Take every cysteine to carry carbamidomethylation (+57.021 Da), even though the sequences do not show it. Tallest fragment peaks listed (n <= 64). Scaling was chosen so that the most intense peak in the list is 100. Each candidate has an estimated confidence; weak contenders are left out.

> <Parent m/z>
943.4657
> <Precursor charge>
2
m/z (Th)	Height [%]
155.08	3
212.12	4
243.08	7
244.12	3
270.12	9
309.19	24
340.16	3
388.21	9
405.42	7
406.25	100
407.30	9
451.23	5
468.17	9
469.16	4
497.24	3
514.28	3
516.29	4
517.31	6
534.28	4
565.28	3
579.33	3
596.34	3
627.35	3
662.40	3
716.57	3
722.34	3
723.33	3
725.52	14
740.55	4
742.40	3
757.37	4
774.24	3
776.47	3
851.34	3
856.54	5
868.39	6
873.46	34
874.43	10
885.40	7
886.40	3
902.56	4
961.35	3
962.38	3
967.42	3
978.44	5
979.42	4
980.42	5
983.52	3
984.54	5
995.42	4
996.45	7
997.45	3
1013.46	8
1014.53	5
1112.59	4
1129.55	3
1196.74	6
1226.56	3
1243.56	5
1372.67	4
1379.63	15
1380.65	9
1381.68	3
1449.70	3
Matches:
  LGTNQENQQPNQQPPGK(+8.01) (near certain)
Modifications: a heavy SILAC label on K17
Molecular formula: C71[13C]6H124N24[15N]2O29
Calculated monoisotopic mass: 1884.9170 Da
Precursor mass error: -0.1 ppm
Explained intensity: 65%
From protein: Kinesin-like protein KIF20A (KIF20A, O95235)
Position in protein: 830-846
Measured neutral mass: 1884.917 Da
Ions assigned: 155.08 = y(1); 212.12 = y(2); 309.19 = y(3); 406.25 = y(4); 534.28 = y(5); 662.40 = y(6); 776.47 = y(7); 873.46 = y(8); 1129.55 = y(10); 565.28 = y(10)^2; 1243.56 = y(11); 1372.67 = y(12); 514.28 = b(5); 757.37 = b(7); 885.40 = b(8); 1013.46 = b(9); 388.21 = y(4)-18; 516.29 = y(5)-18; 517.31 = y(5)-17; 983.52 = y(9)-18; 984.54 = y(9)-17; 1112.59 = y(10)-17; 1226.56 = y(11)-17; 497.24 = b(5)-17; 868.39 = b(8)-17; 995.42 = b(9)-18; 996.45 = b(9)-17; 407.30 = y(4)+i; 874.43 = y(8)+i; 886.40 = b(8)+i; 997.45 = b(9)-17+i; 1014.53 = b(9)+i

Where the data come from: Derived from Homo sapiens. Run on Orbitrap Fusion. Fragment m/z values are accurate only to about 0.5.